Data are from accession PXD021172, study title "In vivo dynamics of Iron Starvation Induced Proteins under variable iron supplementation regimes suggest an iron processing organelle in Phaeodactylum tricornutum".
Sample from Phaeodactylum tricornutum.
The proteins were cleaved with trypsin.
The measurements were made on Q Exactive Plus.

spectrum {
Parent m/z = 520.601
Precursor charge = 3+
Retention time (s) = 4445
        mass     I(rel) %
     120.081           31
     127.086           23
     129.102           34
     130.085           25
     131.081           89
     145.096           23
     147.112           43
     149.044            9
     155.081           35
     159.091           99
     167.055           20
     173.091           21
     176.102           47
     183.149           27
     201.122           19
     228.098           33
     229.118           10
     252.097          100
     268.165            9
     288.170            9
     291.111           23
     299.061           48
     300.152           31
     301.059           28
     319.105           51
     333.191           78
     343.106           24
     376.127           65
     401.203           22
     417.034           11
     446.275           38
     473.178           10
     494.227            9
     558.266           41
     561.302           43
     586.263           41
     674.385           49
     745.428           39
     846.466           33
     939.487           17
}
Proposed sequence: (+57.02)-TC(+57.02)GPLQTALDLWK
Est. probability: 90%
Explained intensity: 71%; From protein: Ribulose bisphosphate carboxylase large chain (rbcL, Q9TK52); Residues: 456-468; Measured neutral mass: 1558.781 Da
Fragment assignments: y1+ (147.112), y2+ (333.191), y3+ (446.275), y4+ (561.302), y5+ (674.385), y6+ (745.428), y7+ (846.466), b2+ (319.105), b3+ (376.127), b4+ (473.178), b5+ (586.263), y1-H2O+ (129.102), y1-NH3+ (130.085), a1+ (131.081), a2+ (291.111), a5+ (558.266), int GP-CO (127.086), int TA-CO (145.096), int GP (155.081), int TA (173.091), int LD-CO (201.122), int LD (229.118), int GPL (268.165), int ALD (300.152), int TALD (401.203), imm(W) (159.091)